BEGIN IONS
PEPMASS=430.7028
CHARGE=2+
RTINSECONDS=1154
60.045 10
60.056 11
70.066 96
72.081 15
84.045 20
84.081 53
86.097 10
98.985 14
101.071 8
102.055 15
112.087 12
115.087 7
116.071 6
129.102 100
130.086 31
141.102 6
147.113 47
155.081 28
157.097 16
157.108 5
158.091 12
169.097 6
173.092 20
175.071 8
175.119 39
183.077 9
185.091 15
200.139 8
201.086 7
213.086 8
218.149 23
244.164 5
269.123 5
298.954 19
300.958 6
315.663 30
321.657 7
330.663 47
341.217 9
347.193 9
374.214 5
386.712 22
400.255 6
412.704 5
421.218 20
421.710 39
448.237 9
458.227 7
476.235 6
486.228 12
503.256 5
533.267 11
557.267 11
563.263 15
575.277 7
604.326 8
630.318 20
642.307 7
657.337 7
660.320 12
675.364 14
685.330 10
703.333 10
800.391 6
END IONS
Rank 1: EAPDTAEK
Assignment confidence: strong
Alternatives: EAPDTEAK [very weak]
These differ by one swap of neighbours.
Modified residues: none
Elemental formula: C35H57N9O16
Monoisotopic mass: 859.3923 Da
Mass error: -1.5 ppm
Cleavages seen: 5 of 7
Peak assignments (best match): 70.066 is Imm-P; 84.045 is Imm-E-H2O; 84.081 is Imm-K-NH3; 102.055 is a1; 129.102 is y1-H2O; 130.086 is y1-NH3; 147.113 is y1; 173.092 is a2; 183.077 is b2-H2O; 201.086 is b2; 321.657 is y6-H2O²⁺; 330.663 is y6²⁺; 347.193 is y3; 448.237 is y4; 563.263 is y5; 642.307 is y6-H2O; 660.320 is y6

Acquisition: Species listed for the study: Macaca mulatta and Rattus norvegicus. Conditions of this sample: material: dorsolateral prefrontal cortex; time: 28.6 years of age; age group: aged; extract: heat-stable fraction, total lysate (unenriched). Protein cleavage by trypsin. Spectra from Q Exactive.